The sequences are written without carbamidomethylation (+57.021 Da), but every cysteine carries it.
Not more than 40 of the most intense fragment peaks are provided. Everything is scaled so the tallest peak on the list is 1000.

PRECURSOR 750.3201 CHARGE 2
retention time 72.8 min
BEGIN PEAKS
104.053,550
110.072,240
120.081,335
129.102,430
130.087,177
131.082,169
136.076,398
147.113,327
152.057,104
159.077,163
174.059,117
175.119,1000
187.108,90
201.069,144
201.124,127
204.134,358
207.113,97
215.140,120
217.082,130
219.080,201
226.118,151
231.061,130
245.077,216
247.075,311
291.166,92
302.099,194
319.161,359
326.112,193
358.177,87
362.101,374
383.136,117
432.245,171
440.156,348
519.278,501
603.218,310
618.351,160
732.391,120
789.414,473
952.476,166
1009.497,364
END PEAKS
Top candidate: MDDEGYGNVSLDGK [99%]
Mods: none
Theoretical neutral mass: 1498.6246 Da
Precursor error: +0.7 ppm
Share of listed intensity explained: 63%
Bonds covered: 12 of 13
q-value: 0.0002
Taxon: Caenorhabditis elegans
Measured neutral mass: 1498.626 Da
Stretches of unproven order: M1-D2
Peak labels: imm M = 104.053 | y1-H2O = 129.102 | y1-NH3 = 130.087 | imm Y = 136.076 | y1 = 147.113 | y2-NH3 = 187.108 | SL internal = 201.124 | y2 = 204.134 | DE-CO internal = 217.082 | a2 = 219.080 | DD internal = 231.061 | DE internal = 245.077 | b2 = 247.075 | DEG internal = 302.099 | y3 = 319.161 | b3 = 362.101 | y4 = 432.245 | y5 = 519.278 | y6 = 618.351 | y7 = 732.391 | y8 = 789.414 | y9 = 952.476 | y10 = 1009.497

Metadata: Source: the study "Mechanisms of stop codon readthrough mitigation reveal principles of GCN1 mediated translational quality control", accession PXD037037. Species listed for the study: Caenorhabditis elegans and Homo sapiens. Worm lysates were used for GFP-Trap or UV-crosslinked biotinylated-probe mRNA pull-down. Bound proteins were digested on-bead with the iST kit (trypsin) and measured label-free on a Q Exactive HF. The protease used was trypsin. Fragmentation by HCD; spectra measured on Q Exactive HF.